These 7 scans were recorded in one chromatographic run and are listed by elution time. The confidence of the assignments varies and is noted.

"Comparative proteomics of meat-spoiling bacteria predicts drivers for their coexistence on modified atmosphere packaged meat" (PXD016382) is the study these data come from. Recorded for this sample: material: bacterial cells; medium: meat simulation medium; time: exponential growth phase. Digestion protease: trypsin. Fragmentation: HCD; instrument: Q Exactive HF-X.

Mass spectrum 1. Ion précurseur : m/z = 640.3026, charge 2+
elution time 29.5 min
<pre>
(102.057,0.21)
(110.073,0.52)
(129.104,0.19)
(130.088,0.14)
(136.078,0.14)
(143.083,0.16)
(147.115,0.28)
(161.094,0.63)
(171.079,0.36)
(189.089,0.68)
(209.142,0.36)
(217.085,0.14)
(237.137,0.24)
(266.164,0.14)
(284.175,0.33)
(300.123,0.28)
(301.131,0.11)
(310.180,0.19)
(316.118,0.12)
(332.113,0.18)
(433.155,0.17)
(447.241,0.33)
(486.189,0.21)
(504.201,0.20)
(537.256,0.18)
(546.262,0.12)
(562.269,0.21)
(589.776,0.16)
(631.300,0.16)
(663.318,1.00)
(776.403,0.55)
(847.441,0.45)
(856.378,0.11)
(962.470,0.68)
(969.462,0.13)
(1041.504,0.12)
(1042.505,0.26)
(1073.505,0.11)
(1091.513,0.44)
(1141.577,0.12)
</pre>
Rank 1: TSEDAITDYHK
Estimated probability: 99%
Ions assigned:
- y5, 663.318
- b2, 189.089
- y8, 962.470
- a2, 161.094
- y6, 776.403
- immonium H, 110.073
- y7, 847.441
- y9, 1091.513
- b2-H2O, 171.079
- y3, 447.241
- y2, 284.175
- y1, 147.115
- b3-H2O, 300.123
- b5-H2O, 486.189
- immonium E, 102.057
- y4, 562.269
- b5, 504.201
- y1-H2O, 129.104
- internal SED, 332.113
- y9-H2O 2+, 537.256
- p-H2O 2+, 631.300
- y10 2+, 589.776
- y1-NH3, 130.088
- y2-H2O, 266.164
- immonium Y, 136.078
- internal SE, 217.085
- internal EDA, 316.118
- y9 2+, 546.262
- internal YH, 301.131
- y9-H2O, 1073.505

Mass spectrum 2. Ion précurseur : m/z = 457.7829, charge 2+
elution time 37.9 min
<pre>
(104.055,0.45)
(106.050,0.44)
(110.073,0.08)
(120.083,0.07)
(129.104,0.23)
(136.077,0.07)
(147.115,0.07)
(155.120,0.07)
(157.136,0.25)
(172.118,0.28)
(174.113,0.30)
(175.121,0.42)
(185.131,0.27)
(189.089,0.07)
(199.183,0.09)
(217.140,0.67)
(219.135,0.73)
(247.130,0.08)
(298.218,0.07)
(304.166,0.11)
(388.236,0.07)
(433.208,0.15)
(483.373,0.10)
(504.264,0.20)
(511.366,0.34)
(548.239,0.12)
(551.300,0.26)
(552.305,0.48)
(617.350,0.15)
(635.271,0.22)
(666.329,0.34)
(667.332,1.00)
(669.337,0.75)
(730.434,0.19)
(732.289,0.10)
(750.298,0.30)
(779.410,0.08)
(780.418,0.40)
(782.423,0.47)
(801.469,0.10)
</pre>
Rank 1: LALIYGHK
Estimated probability: 90%
Ions assigned:
- b2, 185.131
- a2, 157.136
- y1-H2O, 129.104
- y4, 504.264
- y6, 730.434
- y5, 617.350
- y7, 801.469
- immonium H, 110.073
- y1, 147.115
- b3, 298.218
- immonium Y, 136.077
Likely also present: KVVLAIDSDEER (3+), giving y1 175.121, y2 304.166, y3 433.208, b5 511.366, y4 548.239, y5 635.271, y6 750.298

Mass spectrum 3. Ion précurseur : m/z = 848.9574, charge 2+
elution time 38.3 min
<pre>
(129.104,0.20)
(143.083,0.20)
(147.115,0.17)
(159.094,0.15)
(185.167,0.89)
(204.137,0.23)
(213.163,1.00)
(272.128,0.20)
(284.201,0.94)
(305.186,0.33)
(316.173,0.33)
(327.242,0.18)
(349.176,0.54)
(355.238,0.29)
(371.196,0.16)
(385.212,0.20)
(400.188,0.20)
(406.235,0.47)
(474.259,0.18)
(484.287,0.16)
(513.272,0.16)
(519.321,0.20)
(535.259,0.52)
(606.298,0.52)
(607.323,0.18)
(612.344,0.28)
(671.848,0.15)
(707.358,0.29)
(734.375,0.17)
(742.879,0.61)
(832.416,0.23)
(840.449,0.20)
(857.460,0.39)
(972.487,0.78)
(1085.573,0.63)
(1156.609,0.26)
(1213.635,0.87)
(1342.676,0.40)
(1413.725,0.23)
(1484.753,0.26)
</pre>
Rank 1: LVAAEGAIDSNHLTTGK
Estimated probability: 99%
Ions assigned:
- b2, 213.163
- b3, 284.201
- a2, 185.167
- y12, 1213.635
- y9, 972.487
- y10, 1085.573
- y15 2+, 742.879
- y4, 406.235
- y13, 1342.676
- y8, 857.460
- y3, 305.186
- b4, 355.238
- y14 2+, 707.358
- b7, 612.344
- y15, 1484.753
- y11, 1156.609
- y14, 1413.725
- y2, 204.137
- internal AAE, 272.128
- internal AA, 143.083
- b9, 840.449
- y5, 519.321
- y1-H2O, 129.104
- y12 2+, 607.323
- a4, 327.242
- y1, 147.115
- internal VAAE, 371.196
- b5, 484.287
- y13 2+, 671.848

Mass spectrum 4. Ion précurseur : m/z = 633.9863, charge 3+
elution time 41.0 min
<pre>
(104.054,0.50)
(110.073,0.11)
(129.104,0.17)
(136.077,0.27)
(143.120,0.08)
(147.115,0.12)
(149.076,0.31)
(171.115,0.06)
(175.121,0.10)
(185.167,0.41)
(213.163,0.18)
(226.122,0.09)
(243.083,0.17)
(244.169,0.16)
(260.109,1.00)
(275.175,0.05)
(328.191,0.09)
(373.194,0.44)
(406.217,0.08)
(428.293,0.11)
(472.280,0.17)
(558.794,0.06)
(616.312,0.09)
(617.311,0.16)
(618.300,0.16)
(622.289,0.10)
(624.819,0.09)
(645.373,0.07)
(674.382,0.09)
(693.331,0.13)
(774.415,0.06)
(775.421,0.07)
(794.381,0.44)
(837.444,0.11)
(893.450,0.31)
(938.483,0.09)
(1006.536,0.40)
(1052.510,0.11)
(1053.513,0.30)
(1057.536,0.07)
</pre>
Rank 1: SMKGDVPQGYYTTPLDK
Estimated probability: 90%
Ions assigned:
- immonium M, 104.054
- immonium Y, 136.077
- y4, 472.280
- y1-H2O, 129.104
- b6, 618.300
- y1, 147.115
- y7, 837.444
- y6, 674.382
- y9, 1057.536
Likely also present: MQLVTASEMQK (2+), giving b2 260.109, y2 275.175, b3 373.194, y3 406.217, y6 693.331, y7 794.381, y8 893.450, y9 1006.536

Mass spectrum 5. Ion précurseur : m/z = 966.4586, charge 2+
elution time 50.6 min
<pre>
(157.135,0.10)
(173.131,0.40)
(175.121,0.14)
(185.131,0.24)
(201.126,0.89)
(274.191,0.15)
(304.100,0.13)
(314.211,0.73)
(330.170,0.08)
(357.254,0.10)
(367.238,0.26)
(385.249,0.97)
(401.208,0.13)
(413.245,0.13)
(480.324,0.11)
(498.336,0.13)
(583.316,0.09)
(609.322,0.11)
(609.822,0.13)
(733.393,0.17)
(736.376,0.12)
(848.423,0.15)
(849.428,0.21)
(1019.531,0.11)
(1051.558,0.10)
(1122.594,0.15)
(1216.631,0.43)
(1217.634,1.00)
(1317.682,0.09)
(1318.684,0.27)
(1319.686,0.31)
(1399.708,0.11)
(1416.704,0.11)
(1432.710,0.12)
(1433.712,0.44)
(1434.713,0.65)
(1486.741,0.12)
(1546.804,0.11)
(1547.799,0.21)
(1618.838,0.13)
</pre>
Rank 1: MGDAASGGYATTITMSELR
Estimated probability: 90%
Ions assigned:
- y10, 1122.594
- y1, 175.121
- b3, 304.100
- y14, 1486.741
- y6, 736.376
- y13, 1399.708
- y9, 1051.558

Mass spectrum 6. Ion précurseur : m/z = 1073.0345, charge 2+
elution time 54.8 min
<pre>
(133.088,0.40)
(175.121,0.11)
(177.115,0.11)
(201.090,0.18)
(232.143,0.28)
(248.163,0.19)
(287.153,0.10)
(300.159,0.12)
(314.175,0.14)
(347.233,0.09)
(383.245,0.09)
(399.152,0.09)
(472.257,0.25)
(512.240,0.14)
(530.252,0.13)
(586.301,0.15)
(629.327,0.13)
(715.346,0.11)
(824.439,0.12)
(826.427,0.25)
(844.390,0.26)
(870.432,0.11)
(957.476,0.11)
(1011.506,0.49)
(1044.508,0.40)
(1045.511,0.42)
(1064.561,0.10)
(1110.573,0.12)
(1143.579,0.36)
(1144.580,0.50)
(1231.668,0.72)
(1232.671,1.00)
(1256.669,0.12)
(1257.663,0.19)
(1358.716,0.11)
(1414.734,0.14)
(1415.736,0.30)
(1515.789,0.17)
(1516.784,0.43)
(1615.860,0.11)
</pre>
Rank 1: LADMGFETGLVPADDMVHVK
Estimated probability: 60%
Ions assigned:
- y9, 1011.506
- y10, 1110.573
- b3, 300.159
- y3, 383.245

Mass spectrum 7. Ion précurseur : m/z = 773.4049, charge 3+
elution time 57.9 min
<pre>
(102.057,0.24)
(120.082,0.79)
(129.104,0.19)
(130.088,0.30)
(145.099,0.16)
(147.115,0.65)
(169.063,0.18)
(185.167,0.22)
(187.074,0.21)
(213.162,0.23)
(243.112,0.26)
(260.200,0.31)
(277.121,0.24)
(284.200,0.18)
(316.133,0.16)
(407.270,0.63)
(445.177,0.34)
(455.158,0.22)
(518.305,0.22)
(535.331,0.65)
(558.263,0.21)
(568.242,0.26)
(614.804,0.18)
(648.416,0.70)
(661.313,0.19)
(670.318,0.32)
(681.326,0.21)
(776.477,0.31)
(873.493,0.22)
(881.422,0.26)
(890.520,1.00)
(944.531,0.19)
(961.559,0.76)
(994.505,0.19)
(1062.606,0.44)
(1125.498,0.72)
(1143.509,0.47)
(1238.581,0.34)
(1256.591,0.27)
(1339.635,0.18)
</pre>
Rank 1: EGFELLHSDDLTANQIQFLK
Estimated probability: 99%
Ions assigned:
- y7, 890.520
- immonium F, 120.082
- y8, 961.559
- b10-H2O, 1125.498
- y5, 648.416
- y1, 147.115
- y4, 535.331
- y3, 407.270
- b10, 1143.509
- y9, 1062.606
- b4-H2O, 445.177
- b11-H2O, 1238.581
- b12-H2O 2+, 670.318
- y6, 776.477
- y2, 260.200
- y1-NH3, 130.088
- b11, 1256.591
- internal NQ, 243.112
- internal FE, 277.121
- a1, 102.057
- internal HSDD, 455.158
- y7-NH3, 873.493
- y4-NH3, 518.305
- b2, 187.074
- b5-H2O, 558.263
- y8-NH3, 944.531
- y1-H2O, 129.104
- b12-H2O, 1339.635
- b2-H2O, 169.063
- b3-H2O, 316.133